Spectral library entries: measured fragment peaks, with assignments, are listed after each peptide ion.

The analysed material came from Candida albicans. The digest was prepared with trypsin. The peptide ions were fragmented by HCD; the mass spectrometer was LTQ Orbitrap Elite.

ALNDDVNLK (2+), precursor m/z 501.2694
101.072 / 13.1
102.056 / 12.5
110.072 / 42.6
120.082 / 27.2
129.067 / 25.0
129.103 / 66.0 y1-18
130.087 / 40.4 y1-17
136.077 / 94.0
141.103 / 9.3
143.119 / 19.2
147.114 / 69.6 y1
157.135 / 100.0 a2
159.113 / 12.0
171.077 / 9.5
171.114 / 24.8
175.120 / 36.0
183.150 / 21.5
185.130 / 43.6 b2
185.165 / 10.2
187.109 / 11.3
197.130 / 12.8
199.073 / 12.2
199.182 / 25.9
201.125 / 15.9
204.135 / 14.9
207.114 / 11.7
211.145 / 10.8
215.140 / 21.3
216.098 / 35.3
223.157 / 11.3
226.120 / 12.0
229.120 / 11.2
230.078 / 10.6
233.093 / 9.1
235.108 / 10.9
246.182 / 17.9
251.152 / 12.7
258.146 / 11.2
260.198 / 9.3 y2
329.148 / 13.3 int DVN
345.106 / 9.4 int NDD
351.204 / 9.5
359.267 / 10.6
372.228 / 15.1
374.242 / 13.1 y3
428.216 / 10.7
485.313 / 18.1
534.285 / 15.1
558.779 / 9.0
573.364 / 14.0
601.297 / 9.5
602.301 / 13.6
645.398 / 8.8
659.313 / 11.4
703.367 / 10.7 y6
720.353 / 12.1
763.385 / 13.0
772.479 / 10.1
775.436 / 9.8
786.482 / 11.0
817.410 / 28.5 y7
835.378 / 20.0
900.518 / 8.7
906.414 / 21.9
Conf.: 0.99